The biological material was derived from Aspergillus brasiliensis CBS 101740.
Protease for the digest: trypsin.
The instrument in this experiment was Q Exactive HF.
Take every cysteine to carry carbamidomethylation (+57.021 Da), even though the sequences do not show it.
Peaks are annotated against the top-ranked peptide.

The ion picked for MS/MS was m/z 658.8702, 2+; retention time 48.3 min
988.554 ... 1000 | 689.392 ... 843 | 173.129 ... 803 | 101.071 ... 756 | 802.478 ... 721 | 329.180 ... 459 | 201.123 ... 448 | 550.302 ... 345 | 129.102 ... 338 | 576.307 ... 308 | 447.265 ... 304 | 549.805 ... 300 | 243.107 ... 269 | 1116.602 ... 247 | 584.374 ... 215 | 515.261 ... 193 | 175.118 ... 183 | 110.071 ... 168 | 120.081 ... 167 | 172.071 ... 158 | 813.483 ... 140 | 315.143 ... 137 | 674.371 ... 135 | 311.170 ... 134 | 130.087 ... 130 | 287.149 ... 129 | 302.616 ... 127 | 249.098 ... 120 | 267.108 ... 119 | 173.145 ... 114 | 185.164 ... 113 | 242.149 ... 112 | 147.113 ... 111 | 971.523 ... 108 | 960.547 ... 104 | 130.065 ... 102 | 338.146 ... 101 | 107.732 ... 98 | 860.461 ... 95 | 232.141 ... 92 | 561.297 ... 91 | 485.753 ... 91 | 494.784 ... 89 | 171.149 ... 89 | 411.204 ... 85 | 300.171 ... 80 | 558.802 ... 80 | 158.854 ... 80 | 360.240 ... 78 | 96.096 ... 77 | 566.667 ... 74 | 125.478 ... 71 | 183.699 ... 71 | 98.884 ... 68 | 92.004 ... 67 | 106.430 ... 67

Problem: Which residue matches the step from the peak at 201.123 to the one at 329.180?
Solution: The gap equals 128.057 and corresponds to glutamine (Q), which has a residue mass of 128.059.

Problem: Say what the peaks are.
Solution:
  147.113 y1
  360.240 y3
  447.265 y4
  576.307 y5
  689.392 y6
  802.478 y7
  988.554 y8
  494.784 y8++
  1116.602 y9
  558.802 y9++
  201.123 b2
  329.180 b3
  515.261 b4
  129.102 y1-H2O
  130.087 y1-NH3
  971.523 y8-NH3
  549.805 y9-H2O++
  550.302 y9-NH3++
  311.170 b3-H2O
  173.129 a2
  242.149 int. LQ
  287.149 int. QW-CO
  300.171 int. WL
  315.143 int. QW
  101.071 imm(Q)

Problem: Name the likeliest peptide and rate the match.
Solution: SLQWLLESGRK
How sure: confident

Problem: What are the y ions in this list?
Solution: y1, y3, y4, y5, y6, y7, y8 and y9.

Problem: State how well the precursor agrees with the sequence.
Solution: The calculated m/z comes out at 658.8697, for an error of +0.8 ppm.